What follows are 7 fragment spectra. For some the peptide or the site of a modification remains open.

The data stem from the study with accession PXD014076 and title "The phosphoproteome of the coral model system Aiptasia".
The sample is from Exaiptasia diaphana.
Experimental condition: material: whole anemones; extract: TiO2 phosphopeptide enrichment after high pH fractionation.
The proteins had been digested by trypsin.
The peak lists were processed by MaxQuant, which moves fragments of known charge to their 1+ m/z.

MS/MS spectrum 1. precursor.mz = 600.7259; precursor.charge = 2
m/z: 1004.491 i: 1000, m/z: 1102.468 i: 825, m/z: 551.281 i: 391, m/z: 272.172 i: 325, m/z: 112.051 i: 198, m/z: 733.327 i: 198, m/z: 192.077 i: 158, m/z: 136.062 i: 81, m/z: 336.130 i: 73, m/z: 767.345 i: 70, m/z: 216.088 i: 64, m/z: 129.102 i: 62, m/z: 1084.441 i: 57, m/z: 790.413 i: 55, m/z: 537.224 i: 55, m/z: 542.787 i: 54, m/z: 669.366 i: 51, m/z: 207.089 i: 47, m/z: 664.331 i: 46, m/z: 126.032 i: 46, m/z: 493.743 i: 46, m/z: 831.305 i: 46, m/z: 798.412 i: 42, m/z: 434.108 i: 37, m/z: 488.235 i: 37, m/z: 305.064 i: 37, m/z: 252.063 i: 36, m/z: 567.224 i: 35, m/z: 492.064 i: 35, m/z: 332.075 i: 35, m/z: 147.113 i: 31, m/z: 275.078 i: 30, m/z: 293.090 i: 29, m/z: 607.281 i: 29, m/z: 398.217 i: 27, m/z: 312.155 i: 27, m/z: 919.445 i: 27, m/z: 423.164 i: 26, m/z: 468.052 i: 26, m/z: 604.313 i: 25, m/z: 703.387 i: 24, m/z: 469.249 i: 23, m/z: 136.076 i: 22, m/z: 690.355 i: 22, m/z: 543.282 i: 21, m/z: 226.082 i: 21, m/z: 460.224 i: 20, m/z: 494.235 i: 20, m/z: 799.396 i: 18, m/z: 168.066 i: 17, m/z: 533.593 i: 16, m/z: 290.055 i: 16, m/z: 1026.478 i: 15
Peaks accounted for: 272.172 = y2, 567.224 = y5, 767.345 = y7, 305.064 = b2, 434.108 = b3, 398.217 = y4-H3PO4, 469.249 = y5-H3PO4, 669.366 = y7-H3PO4, 798.412 = y8-H3PO4, 207.089 = b2-H3PO4, 336.130 = b3-H3PO4, 423.164 = b4-H3PO4, 607.281 = b6-H3PO4, 831.305 = b8-H3PO4
Sequence: S[Phospho]HESLAGS[Phospho]PR - 0.99
Mass error: -0.1 ppm
Cleavages seen: 4 of 9
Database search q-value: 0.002

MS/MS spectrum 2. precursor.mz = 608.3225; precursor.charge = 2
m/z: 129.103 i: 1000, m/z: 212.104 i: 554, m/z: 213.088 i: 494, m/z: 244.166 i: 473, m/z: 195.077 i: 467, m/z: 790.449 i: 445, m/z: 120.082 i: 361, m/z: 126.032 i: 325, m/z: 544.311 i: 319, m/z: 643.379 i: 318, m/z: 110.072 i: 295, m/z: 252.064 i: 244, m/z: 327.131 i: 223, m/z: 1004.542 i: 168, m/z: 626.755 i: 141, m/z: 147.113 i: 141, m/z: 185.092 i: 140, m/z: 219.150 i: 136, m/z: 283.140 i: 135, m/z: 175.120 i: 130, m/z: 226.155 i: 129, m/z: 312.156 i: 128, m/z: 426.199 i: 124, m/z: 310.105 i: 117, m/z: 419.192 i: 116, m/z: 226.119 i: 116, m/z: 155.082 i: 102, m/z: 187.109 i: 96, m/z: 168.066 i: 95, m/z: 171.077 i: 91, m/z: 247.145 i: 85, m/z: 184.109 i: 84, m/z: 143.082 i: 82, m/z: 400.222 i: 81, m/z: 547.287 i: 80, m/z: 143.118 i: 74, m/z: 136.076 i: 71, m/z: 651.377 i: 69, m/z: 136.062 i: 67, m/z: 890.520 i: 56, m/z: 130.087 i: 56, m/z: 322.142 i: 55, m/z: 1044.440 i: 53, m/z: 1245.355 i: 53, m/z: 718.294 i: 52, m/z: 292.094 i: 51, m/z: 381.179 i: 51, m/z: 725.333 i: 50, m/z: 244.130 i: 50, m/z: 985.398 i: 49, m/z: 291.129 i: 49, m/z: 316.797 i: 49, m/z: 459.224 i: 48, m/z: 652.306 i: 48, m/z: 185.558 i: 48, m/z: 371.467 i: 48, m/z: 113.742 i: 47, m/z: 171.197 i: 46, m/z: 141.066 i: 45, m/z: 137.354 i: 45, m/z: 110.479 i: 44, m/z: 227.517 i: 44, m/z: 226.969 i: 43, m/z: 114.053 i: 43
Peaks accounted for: 147.113 = y1, 244.166 = y2, 544.311 = y5, 643.379 = y6, 790.449 = y7, 1004.542 = y9, 212.104 = b2, 327.131 = b3, 426.199 = b4, 129.103 = y1-H2O, 130.087 = y1-NH3, 226.155 = y2-H2O, 195.077 = b2-NH3, 310.105 = b3-NH3, 184.109 = a2, 185.092 = PD-CO internal, 213.088 = PD internal, 219.150 = VF-CO internal, 244.130 = DK internal, 247.145 = VF internal, 312.156 = PDV internal, 400.222 = VGDK internal, 419.192 = FVGD internal, 459.224 = PDVF internal, 120.082 = imm F
Sequence: NPDVFVGDKPK - 0.99
Mass error: +0.7 ppm
Cleavages seen: 7 of 10
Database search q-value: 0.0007

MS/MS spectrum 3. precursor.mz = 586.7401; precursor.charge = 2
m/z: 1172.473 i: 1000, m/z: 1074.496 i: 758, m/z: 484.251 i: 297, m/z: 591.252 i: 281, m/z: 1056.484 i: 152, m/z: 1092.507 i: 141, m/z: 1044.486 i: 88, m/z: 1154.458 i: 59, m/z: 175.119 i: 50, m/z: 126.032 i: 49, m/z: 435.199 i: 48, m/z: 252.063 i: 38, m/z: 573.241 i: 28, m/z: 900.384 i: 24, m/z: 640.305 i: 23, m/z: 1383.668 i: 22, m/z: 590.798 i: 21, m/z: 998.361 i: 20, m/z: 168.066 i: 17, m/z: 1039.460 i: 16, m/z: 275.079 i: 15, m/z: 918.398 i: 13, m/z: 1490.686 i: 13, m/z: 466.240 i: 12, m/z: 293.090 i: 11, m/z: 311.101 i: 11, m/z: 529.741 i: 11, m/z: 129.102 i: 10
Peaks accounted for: 175.119 = y1, 484.251 = y4, 435.199 = b3, 998.361 = b8, 466.240 = y4-H2O, 640.305 = y6-H3PO4, 918.398 = y8-H3PO4, 591.252 = b5-H3PO4, 900.384 = b8-H3PO4, 1172.473 = p
Sequence: RYDSS[Phospho]PPDR - 0.80; alternatively RYDS[Phospho]SPPDR - 0.15

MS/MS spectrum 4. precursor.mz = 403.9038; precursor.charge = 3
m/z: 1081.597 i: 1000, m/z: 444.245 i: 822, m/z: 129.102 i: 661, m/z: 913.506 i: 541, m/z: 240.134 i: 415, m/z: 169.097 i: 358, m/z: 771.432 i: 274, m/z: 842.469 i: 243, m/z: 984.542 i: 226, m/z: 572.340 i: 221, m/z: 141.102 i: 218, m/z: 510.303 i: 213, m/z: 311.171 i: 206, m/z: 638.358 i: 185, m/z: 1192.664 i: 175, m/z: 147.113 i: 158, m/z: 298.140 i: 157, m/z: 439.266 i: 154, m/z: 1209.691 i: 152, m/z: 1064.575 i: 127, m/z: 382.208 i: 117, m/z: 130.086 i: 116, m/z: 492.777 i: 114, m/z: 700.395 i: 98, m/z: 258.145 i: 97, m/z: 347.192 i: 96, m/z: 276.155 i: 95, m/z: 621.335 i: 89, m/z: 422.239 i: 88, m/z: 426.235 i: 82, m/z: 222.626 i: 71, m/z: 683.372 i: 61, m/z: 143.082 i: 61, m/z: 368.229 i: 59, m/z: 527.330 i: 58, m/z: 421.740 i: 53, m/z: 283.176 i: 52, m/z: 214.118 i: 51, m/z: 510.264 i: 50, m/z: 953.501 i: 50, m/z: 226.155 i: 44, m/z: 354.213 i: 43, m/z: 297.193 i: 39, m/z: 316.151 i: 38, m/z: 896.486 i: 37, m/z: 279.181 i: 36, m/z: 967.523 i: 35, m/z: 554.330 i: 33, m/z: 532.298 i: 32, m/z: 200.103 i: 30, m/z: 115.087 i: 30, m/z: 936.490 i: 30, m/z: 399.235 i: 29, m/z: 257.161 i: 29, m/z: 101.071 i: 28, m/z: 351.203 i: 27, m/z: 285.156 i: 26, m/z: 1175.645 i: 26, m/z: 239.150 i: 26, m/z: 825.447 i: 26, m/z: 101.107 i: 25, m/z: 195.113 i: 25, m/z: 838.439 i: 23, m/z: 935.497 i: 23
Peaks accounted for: 147.113 = y1, 276.155 = y2, 347.192 = y3, 444.245 = y4, 222.626 = y4++, 572.340 = y5, 700.395 = y6, 771.432 = y7, 842.469 = y8, 421.740 = y8++, 913.506 = y9, 984.542 = y10, 492.777 = y10++, 1081.597 = y11, 226.155 = b2, 297.193 = b3, 368.229 = b4, 439.266 = b5, 510.303 = b6, 638.358 = b7, 532.298 = b11++, 129.102 = y1-H2O, 130.086 = y1-NH3, 258.145 = y2-H2O, 426.235 = y4-H2O, 554.330 = y5-H2O, 683.372 = y6-NH3, 825.447 = y8-NH3, 896.486 = y9-NH3, 967.523 = y10-NH3, 1064.575 = y11-NH3, 279.181 = b3-H2O, 351.203 = b4-NH3, 422.239 = b5-NH3, 621.335 = b7-NH3, 311.171 = b7-NH3++, 101.107 = a1, 1209.691 = p, 115.087 = AA-CO internal, 141.102 = PA-CO internal, 143.082 = AA internal, 169.097 = PA internal, 200.103 = AQ internal, 214.118 = AAA internal, 240.134 = PAA internal, 257.161 = QK internal, 285.156 = AAAA internal, 298.140 = PAE internal, 354.213 = QKP internal, 382.208 = PAAAA internal, 399.235 = AAQK internal, 510.264 = PAAAAQ internal, 101.071 = imm Q
Sequence: KPAAAAQKPAEK - 0.99
Mass error: +1.5 ppm
Cleavages seen: 11 of 11
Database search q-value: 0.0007

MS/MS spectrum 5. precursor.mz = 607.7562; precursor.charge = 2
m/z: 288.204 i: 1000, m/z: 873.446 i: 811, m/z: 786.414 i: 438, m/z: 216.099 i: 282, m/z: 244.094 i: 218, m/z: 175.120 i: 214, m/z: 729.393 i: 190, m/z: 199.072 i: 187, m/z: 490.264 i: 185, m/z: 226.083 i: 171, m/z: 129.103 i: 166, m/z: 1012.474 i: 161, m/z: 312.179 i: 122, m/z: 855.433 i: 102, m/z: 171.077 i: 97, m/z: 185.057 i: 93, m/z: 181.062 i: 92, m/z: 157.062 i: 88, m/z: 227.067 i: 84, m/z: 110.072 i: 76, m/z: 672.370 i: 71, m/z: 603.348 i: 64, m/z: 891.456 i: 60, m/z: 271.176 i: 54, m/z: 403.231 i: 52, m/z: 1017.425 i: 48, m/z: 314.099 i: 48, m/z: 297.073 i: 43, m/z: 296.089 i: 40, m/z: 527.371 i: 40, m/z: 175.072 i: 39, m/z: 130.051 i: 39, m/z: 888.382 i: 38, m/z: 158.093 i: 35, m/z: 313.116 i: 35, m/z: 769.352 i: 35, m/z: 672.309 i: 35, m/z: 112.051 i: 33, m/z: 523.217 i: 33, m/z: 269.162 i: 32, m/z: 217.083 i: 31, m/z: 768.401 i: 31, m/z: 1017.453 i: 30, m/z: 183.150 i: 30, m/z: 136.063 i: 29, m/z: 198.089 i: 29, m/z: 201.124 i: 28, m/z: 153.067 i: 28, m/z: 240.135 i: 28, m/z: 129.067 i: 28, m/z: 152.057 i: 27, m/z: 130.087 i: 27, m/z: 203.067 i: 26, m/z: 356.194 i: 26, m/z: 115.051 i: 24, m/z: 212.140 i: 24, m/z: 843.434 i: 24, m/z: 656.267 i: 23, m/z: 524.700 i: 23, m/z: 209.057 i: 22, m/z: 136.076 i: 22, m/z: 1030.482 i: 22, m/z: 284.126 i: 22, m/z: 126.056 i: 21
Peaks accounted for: 175.120 = y1, 288.204 = y2, 403.231 = y3, 490.264 = y4, 603.348 = y5, 244.094 = b2, 158.093 = y1-NH3, 271.176 = y2-NH3, 672.370 = y6-H3PO4, 729.393 = y7-H3PO4, 786.414 = y8-H3PO4, 873.446 = y9-H3PO4, 226.083 = b2-H2O, 227.067 = b2-NH3, 313.116 = b3-H2O, 314.099 = b3-NH3, 216.099 = a2, 115.051 = GG internal, 175.072 = SD-CO internal, 185.057 = SD-H2O internal, 199.072 = ES-H2O internal, 201.124 = LS internal, 203.067 = SD internal, 217.083 = ES internal
Sequence: NESGGS[Phospho]LSDIR - 0.99
Mass error: +0.2 ppm
Cleavages seen: 6 of 10

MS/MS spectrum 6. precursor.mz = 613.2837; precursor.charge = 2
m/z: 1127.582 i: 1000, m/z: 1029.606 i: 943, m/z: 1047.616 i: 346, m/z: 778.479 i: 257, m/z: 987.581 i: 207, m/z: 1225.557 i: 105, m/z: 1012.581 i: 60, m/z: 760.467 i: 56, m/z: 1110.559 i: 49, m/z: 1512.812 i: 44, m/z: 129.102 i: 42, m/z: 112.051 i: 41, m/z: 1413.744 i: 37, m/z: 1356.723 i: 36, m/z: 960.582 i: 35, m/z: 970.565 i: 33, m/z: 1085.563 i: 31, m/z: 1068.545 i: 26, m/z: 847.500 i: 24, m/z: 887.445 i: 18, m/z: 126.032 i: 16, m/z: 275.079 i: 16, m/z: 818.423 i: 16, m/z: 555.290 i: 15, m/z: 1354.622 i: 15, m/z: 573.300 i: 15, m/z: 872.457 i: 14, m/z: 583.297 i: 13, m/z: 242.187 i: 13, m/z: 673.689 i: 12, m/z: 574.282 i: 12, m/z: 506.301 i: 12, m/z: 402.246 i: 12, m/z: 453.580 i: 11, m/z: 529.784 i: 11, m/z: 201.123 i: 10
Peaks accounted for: 778.479 = y6, 529.784 = y8++, 847.500 = y7-H3PO4, 960.582 = y8-H3PO4, 1225.557 = p
Sequence: S[Phospho]IS[Phospho]PPRRPR - 0.90
Mass error: -0.1 ppm
Cleavages seen: 2 of 8
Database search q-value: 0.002

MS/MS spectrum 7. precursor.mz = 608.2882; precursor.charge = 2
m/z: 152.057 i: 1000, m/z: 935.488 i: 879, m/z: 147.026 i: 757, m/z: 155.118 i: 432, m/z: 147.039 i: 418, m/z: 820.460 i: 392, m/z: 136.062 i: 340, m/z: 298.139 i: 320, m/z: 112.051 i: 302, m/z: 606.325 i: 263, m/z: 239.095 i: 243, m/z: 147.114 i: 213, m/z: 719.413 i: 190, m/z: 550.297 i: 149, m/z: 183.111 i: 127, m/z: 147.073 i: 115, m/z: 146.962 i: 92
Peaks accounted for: 147.114 = y1, 606.325 = y5, 719.413 = y6, 820.460 = y7, 935.488 = y8, 183.111 = b2-H3PO4, 298.139 = b3-H3PO4
Sequence: S[Phospho]IDTLQSMLK - 0.99
Mass error: +0.0 ppm
Cleavages seen: 5 of 9
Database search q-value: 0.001